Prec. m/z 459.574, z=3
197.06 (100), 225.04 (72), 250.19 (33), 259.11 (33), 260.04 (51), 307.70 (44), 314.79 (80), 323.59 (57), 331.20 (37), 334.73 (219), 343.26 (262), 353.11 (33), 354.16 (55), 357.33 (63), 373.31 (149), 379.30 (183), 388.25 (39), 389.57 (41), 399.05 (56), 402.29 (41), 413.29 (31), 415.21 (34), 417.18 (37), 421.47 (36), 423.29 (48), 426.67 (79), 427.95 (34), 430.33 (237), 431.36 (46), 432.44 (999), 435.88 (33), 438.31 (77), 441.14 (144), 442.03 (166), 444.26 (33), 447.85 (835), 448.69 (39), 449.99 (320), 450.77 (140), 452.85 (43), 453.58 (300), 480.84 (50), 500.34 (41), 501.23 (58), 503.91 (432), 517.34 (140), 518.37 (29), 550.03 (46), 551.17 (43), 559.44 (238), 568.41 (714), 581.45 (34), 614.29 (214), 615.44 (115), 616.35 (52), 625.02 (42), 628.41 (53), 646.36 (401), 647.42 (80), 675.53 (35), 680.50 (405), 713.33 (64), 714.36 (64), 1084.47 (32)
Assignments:
mz,ion
343.26,a3
354.16,b3-NH3
373.31,y6^2
379.30,y9^3
388.25,y3
430.33,y7^2
453.58,p-H2O^3
501.23,b4-NH3
503.91,y8^2
517.34,y4
559.44,y9-H2O^2
568.41,y9^2
614.29,b5-H2O
615.44,b5-H2O 13C
625.02,y10^2
646.36,y5
647.42,y5 13C
713.33,b6-H2O
1084.47,b9-H2O
Likeliest peptide: QLEM[Oxidation]NVEELKK
Assignment confidence: confident
Not ruled out: none close
Formula: C58H101N15O21S; Monoisotopic mass: 1375.7017 Da; Share of listed intensity explained: 43%; Bond coverage: 8 of 10; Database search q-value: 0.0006; Measured neutral mass: 1375.700 Da

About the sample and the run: Sample details: run type: fraction series; organism: Methanosaeta and Candidatus Velamenicoccus archaeovorus (enrichment culture); material: cells; medium: methanogenic medium with limonene as carbon source; extract: 10 000 S pellet (10kS cells); fraction: gel slice 02. The protein sample was treated with trypsin for digestion. The mass spectrometer used was LTQ Orbitrap Velos, with CID as the fragmentation method. Fragment m/z values are accurate only to about 0.5.